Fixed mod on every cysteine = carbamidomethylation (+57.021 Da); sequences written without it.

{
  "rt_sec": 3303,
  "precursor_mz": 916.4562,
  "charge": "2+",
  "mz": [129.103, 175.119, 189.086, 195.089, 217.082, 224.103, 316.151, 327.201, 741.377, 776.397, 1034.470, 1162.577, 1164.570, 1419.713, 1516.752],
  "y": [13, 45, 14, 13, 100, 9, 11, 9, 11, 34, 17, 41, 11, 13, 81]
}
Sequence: SEVPSGLKEEPFELDR
Est. probability: 0.90
PTMs: none
Formula: C80H126N20O29
Calculated monoisotopic mass: 1830.9000 Da
Share of listed intensity explained: 84%
Bonds covered: 7 of 15
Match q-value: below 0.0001
Observed mass: 1830.898 Da
Residues the ladder does not order: S1-E2, S5-L7, P11-D15
Explained peaks: y1 (175.119); a2 (189.086); b2 (217.082); b3 (316.151); y6 (776.397); y8 (1034.470); y9 (1162.577); y12 (1419.713); y13 (1516.752)

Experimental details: The analysed material came from Microbacterium sp. Sample details: strain: HG3. Proteins were proteolysed with trypsin. Instrument: Q Exactive HF.